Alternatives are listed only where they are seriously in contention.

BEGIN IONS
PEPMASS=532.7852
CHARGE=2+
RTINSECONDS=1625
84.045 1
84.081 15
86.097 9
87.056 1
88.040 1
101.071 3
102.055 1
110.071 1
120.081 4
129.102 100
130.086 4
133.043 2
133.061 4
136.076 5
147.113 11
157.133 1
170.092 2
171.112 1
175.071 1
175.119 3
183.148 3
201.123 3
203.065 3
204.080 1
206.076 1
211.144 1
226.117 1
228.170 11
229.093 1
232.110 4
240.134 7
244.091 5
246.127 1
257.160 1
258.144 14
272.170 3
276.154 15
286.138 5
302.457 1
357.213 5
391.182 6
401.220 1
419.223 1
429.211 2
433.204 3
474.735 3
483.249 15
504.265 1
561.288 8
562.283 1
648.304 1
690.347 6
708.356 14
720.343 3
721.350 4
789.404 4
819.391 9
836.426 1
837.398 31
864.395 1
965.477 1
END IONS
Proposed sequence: VKEFGIDEK
ID confidence: confident
PTMs: none | Precursor mass error: +0.8 ppm | Intensity explained: 79% | Bonds covered: 8 of 8 | Protein: Glucose-6-phosphate isomerase (100115189, A0A7M6UW58) | Location: 256-264 | Taxon: Nasonia vitripennis | Neutral mass: 1063.556 Da | Stretches of unproven order: none
Annotated peaks: 147.11 is y(1), 276.15 is y(2), 391.18 is y(3), 504.27 is y(4), 561.29 is y(5), 708.36 is y(6), 837.40 is y(7), 483.25 is y(8)^2+, 228.17 is b(2), 357.21 is b(3), 129.10 is y(1)-18, 130.09 is y(1)-17, 258.14 is y(2)-18, 690.35 is y(6)-18, 819.39 is y(7)-18, 474.74 is y(8)-17^2+, 211.14 is b(2)-17, 171.11 is int GI, 286.14 is int GID, 433.20 is int FGID, 84.05 is immonium E-18, 84.08 is immonium K-17, 86.10 is immonium L/I, 88.04 is immonium D, 102.06 is immonium E, 120.08 is immonium F

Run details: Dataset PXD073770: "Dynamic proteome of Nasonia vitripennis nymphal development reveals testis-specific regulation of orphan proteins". Sample organism: Nasonia vitripennis. The enzyme used for digestion was trypsin. For these measurements the instrument was Q Exactive HF.